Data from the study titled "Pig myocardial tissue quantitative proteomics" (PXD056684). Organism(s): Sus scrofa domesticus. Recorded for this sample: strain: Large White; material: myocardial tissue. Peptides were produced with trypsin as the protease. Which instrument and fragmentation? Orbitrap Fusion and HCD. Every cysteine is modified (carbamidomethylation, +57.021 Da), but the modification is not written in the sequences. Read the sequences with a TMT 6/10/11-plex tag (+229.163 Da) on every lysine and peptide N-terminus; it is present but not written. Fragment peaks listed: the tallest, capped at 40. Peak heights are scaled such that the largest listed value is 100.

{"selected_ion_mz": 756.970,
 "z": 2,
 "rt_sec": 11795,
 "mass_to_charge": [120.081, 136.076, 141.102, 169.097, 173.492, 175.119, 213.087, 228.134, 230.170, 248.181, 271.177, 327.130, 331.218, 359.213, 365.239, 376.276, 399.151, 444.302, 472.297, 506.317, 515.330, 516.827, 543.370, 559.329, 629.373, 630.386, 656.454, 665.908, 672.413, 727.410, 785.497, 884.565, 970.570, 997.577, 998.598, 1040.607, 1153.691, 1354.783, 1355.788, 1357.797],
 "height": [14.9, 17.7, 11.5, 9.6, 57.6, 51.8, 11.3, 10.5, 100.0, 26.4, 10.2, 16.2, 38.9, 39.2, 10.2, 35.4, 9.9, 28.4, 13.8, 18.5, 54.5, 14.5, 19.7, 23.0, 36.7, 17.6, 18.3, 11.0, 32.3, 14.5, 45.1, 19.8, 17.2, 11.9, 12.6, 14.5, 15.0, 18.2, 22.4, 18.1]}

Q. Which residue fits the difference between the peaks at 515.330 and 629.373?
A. It works out to 114.043, which fits asparagine (N) (residue mass 114.043).

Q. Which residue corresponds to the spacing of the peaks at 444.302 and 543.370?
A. Between the peaks lies a gap of 99.068, matching valine (V), for which the residue mass is 99.068.

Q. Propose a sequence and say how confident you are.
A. TLVLLDNLNLR
Reliability: 0.99

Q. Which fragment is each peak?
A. 175.119 y1, 230.170 cleaved tag, 271.177 y2-NH3, 331.218 b1, 444.302 b2, 515.330 y4, 543.370 b3, 629.373 y5, 656.454 b4, 884.565 b6, 970.570 y8, 998.598 b7
Probable co-eluting peptide: EISLLPDNLLR/2 at m/z 756.45, with 472.297 b2, 559.329 b3, 672.413 b4, 727.410 y6, 785.497 b5, 997.577 b7, 1040.607 y9, 1153.691 y10